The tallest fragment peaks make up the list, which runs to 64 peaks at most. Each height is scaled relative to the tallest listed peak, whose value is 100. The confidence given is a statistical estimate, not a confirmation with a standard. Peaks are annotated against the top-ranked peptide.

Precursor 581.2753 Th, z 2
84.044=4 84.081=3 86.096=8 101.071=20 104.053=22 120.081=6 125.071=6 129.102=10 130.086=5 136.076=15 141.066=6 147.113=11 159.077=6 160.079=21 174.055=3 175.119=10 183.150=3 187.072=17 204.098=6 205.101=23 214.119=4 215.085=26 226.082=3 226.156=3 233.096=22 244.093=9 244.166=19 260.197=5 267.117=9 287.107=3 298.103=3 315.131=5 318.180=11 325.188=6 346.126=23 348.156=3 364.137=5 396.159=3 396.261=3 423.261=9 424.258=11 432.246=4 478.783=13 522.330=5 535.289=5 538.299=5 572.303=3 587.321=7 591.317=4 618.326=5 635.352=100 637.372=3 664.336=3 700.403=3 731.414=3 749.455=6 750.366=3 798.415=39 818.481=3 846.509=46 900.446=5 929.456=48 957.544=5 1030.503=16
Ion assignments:
mz,ion
86.096,immonium L/I
104.053,immonium M
136.076,immonium Y
175.119,y1
205.101,a2
215.085,b2-H2O
233.096,b2
318.180,y5++
346.126,b3-H2O
348.156,int YPS
364.137,b3
396.159,int TMY
538.299,y4
618.326,y5-NH3
635.352,y5
798.415,y6
929.456,y7
1030.503,y8
Best candidate: MTMYPSYIR
Certainty: almost certain
Chemical formula: C52H80N12O14S2
Monoisotopic mass: 1160.5358 Da
Mass error: +0.2 ppm
Backbone bonds with an ion: 6 of 8
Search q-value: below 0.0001
Precursor neutral mass: 1160.536 Da
Residues the ladder does not order: S6-I8
Further peaks fit a co-eluting peptide: ADQPLNVYLK/2 at m/z 580.82, with y1 147.113, b2 187.072, y2 260.197, b3 315.131, y3 423.261, y4 522.330, y6 749.455, y7 846.509

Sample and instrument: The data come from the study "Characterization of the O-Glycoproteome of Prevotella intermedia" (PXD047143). Sample source (organism): Prevotella intermedia ATCC 25611 = DSM 20706. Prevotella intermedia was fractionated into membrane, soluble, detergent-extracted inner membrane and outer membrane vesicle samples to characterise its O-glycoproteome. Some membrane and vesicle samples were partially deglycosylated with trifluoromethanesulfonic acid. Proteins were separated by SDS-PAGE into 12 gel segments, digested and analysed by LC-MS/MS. The sample: strain: ATCC 25611. The enzyme used for digestion was trypsin. Note that the instrument was Orbitrap Fusion Lumos.